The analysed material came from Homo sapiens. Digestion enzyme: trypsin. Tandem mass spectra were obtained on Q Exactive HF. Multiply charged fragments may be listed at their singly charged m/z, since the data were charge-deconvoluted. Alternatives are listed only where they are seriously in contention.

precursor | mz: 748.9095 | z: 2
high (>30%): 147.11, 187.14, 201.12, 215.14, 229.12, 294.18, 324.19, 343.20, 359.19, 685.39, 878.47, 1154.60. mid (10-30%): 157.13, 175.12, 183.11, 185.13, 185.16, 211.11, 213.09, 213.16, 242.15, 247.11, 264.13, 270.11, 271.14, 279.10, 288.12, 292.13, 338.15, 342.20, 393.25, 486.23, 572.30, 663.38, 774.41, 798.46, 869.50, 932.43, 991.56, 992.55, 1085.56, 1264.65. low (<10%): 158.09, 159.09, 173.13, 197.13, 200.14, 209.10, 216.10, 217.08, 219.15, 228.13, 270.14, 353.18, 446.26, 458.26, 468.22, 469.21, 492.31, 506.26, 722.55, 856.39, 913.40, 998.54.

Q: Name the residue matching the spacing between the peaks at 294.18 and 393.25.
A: The residue matching the gap of 99.07 is valine (V), residue mass 99.07.

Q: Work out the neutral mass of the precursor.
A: The m/z less the proton mass (1.00728), all multiplied by 2, is 1495.804 Da.

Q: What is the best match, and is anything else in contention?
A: TLQYLSQGNVVFK
Match confidence: 0.99
Runners-up: nothing close

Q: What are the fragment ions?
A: {"187.14": "a2", "878.47": "y8", "215.14": "b2", "147.11": "y1", "343.20": "b3", "294.18": "y2", "663.38": "y6", "991.56": "y9", "393.25": "y3", "1264.65": "y11-H2O", "271.14": "internal-GNV", "774.41": "y7-NH3", "197.13": "b2-H2O", "506.26": "b4", "492.31": "y4"}

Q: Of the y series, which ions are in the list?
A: y1, y2, y3, y4, y6, y8 and y9.